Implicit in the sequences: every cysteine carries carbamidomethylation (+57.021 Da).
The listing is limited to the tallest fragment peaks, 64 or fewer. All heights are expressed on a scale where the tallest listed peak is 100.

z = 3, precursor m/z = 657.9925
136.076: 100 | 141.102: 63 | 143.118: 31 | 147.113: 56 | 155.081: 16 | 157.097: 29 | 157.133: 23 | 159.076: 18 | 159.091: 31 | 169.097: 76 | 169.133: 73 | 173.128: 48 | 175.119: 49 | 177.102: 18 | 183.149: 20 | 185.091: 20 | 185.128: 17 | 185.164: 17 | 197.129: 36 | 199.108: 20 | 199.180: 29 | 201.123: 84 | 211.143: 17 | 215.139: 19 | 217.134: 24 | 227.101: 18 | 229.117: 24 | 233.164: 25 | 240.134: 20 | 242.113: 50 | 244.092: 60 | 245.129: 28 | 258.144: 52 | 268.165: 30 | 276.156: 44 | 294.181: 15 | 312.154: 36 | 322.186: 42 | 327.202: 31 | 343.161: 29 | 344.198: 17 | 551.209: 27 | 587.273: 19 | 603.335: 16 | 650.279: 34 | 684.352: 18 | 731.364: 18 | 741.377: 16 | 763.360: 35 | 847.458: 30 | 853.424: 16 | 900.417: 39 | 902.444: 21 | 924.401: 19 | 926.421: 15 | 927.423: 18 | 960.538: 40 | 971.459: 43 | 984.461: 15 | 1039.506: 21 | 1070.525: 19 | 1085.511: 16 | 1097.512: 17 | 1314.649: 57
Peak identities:
mz,ion
141.102,a2
147.113,y1
169.097,b2
258.144,y2-H2O
268.165,b3
276.156,y2
312.154,int. PVD
322.186,int. AHL
343.161,int. VDQ
344.198,int. PFV
551.209,y4
650.279,y5
731.364,y12 2+
763.360,y6
900.417,y7
902.444,b8
971.459,y8
1070.525,y9
1314.649,y11
Likeliest peptide: APVDQFPFVAHLVCDEK - very strong
Mods: only the fixed ones
Chemical formula: C90H134N22O26S
Calculated mass: 1970.9560 Da
Precursor mass error: -0.2 ppm
Intensity explained: 37%
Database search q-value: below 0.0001
Protein: 60S ribosomal protein L10 (PTTT1_LOCUS41520, A0A8J9TUZ2)
Protein positions: 41-57
Protein's organism: Phaeodactylum tricornutum
Order taken from the database: A1-P2, D4-Q5, P7-F8, C14-D15

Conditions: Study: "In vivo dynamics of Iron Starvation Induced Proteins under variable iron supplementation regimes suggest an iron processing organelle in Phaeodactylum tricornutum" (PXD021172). The sample was obtained from Phaeodactylum tricornutum. Sample conditions: material: cells. Enzyme: trypsin. Mass spectrometer used: Q Exactive Plus.